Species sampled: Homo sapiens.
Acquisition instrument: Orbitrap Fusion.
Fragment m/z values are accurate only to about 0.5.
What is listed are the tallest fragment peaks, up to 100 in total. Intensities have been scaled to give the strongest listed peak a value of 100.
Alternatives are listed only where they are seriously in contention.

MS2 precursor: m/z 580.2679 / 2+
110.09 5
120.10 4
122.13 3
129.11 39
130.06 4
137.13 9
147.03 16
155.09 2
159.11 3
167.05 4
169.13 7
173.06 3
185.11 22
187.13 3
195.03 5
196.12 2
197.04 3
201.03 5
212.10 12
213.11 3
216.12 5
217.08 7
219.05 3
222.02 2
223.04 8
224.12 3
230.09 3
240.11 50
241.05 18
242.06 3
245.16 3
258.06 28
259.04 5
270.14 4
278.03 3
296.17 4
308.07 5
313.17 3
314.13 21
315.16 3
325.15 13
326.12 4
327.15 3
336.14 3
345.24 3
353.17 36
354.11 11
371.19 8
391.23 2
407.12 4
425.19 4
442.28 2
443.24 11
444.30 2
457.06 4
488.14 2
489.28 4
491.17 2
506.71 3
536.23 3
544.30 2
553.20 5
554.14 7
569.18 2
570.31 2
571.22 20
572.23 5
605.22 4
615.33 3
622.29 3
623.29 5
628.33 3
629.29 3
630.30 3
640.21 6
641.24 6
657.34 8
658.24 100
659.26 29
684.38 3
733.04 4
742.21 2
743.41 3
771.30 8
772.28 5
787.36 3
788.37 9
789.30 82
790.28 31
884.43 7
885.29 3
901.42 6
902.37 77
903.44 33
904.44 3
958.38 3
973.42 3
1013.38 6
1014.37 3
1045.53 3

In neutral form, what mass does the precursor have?
1158.521 Da, the result of (m/z minus 1.00728) times 2.

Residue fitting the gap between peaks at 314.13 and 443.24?
That is a gap of 129.11, so it matches glutamate (E) (residue mass 129.04).

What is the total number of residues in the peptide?
Peptide length = 9 residues.

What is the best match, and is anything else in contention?
EQLMSQEER(+10) [99%]

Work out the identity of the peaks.
y1-H2O (167.05), y1 (185.11), a2 (230.09), b2-H2O (240.11), b2 (258.06), y2 (314.13), b3-H2O (353.17), b3 (371.19), y3-H2O (425.19), y3 (443.24), y3 iso1 (444.30), y4-H2O (553.20), y5-H2O (640.21), y5-NH3 (641.24), y5 (658.24), y5 iso1 (659.26), y6-H2O (771.30), y6 (789.30), y6 iso1 (790.28), y7-H2O (884.43), y7 (902.37), y7 iso1 (903.44), b8-NH3 (958.38), y8-NH3 (1013.38), y8-NH3 iso1 (1014.37)

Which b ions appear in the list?
b2 and b3.

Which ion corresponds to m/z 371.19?
m/z 371.19 is labelled b3, which refers to the first 3 residues (EQL), charge 1+.